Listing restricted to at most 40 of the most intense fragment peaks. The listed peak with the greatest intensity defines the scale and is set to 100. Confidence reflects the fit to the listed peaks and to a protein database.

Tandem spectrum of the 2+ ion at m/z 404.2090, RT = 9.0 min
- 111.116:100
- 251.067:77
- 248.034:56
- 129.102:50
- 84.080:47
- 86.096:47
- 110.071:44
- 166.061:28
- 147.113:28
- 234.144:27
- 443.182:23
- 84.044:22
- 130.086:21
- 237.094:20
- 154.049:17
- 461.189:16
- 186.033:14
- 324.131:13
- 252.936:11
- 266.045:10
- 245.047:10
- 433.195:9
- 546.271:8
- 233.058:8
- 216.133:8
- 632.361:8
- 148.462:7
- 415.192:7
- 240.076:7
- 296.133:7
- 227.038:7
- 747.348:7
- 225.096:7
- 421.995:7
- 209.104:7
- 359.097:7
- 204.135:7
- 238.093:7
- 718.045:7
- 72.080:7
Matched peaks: y1 at 147.113; y2 at 234.144; b1 at 166.061; b3 at 324.131; b4 at 461.189; y1-H2O at 129.102; y1-NH3 at 130.086; y2-H2O at 216.133; b4-H2O at 443.182; a2 at 209.104; a3 at 296.133; a4 at 433.195; immonium K-NH3 at 84.080; immonium L/I at 86.096; immonium H at 110.071
Best candidate: (fo)-HASHISK, 85% / something unlisted, 15%
Modifications: formylation on the N-terminus; Explained intensity: 46%; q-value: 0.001; From protein: Poly [ADP-ribose] polymerase 1 (PARP1, P09874); Protein's organism: Homo sapiens

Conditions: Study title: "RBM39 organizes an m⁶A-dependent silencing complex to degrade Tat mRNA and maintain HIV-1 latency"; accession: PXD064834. Derived from Homo sapiens. The study looks for host proteins that bind HIV-1 Tat RNA and help maintain latency. In latently infected J-Lat 10.6 cells, a biotinylated Tat-specific RNA probe was used for pull-down and compared with a control RNA probe. Bound proteins were identified by LC-MS/MS. RNA pull-down with biotinylated probes on streptavidin agarose from J-Lat 10.6 lysates; SDS-PAGE with silver staining; gel bands excised and digested in-gel; LC-MS/MS on an Orbitrap Fusion Lumos. Recorded for this sample: strain: J-Lat 10.6 (latently HIV-1-infected Jurkat); material: cell lysate; extract: RNA pull-down eluate. Enzymatic digestion was performed using trypsin. Instrument and fragmentation method: Orbitrap Fusion Lumos, HCD.